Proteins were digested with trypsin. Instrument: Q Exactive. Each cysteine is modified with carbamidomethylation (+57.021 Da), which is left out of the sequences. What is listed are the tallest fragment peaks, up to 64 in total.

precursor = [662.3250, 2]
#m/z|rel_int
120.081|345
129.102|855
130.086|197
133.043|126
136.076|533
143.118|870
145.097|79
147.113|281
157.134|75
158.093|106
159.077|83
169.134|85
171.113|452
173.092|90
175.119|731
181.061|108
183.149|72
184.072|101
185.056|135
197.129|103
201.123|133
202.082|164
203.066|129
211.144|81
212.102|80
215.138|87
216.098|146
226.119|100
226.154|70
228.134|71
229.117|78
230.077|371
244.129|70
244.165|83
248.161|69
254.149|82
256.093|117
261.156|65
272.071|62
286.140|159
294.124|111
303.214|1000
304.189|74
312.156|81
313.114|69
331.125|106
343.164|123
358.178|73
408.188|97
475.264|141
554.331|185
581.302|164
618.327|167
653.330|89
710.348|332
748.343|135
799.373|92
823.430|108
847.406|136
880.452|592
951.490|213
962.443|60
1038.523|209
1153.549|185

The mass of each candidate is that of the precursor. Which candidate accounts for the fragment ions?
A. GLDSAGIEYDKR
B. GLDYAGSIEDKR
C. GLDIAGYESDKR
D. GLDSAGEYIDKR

The answer is A, GLDSAGIEYDKR. b and y ions matched: 11 for A, 6 for B, 6 for C and 9 for D.

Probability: 90%
Matched peaks: 175.119 (y1 +R), 303.214 (y2 +K), 581.302 (y4 +YD), 710.348 (y5 +E), 823.430 (y6 +I), 880.452 (y7 +G), 951.490 (y8 +A), 1038.523 (y9 +S), 1153.549 (y10 +D), 171.113 (b2 +GL), 286.140 (b3 +D), 158.093 (y1-NH3), 143.118 (a2), 653.330 (p-H2O++), 159.077 (internal SA), 185.056 (internal DS-H2O), 201.123 (internal LD-CO), 203.066 (internal DS), 216.098 (internal SAG), 229.117 (internal LD), 244.129 (internal DK), 331.125 (internal DSAG), 136.076 (Imm-Y)